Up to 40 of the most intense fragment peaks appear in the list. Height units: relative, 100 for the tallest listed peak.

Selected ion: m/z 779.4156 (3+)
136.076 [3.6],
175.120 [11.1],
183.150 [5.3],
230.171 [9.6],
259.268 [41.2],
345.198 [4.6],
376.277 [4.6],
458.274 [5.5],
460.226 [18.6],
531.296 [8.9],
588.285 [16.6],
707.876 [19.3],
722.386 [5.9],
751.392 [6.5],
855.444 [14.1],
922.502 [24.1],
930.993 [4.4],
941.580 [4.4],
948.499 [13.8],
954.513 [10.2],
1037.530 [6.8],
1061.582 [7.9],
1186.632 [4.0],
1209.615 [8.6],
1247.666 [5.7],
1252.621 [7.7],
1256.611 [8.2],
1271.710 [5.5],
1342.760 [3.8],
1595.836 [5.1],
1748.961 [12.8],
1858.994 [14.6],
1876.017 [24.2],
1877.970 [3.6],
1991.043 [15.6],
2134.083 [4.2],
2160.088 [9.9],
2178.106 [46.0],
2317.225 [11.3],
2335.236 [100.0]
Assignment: unassigned
Neutral mass: 2335.225 Da

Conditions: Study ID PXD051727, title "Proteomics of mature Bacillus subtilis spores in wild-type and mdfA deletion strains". Sample source (organism): Bacillus subtilis PY79. Cleaved with trypsin. The mass spectrometer was Orbitrap Fusion.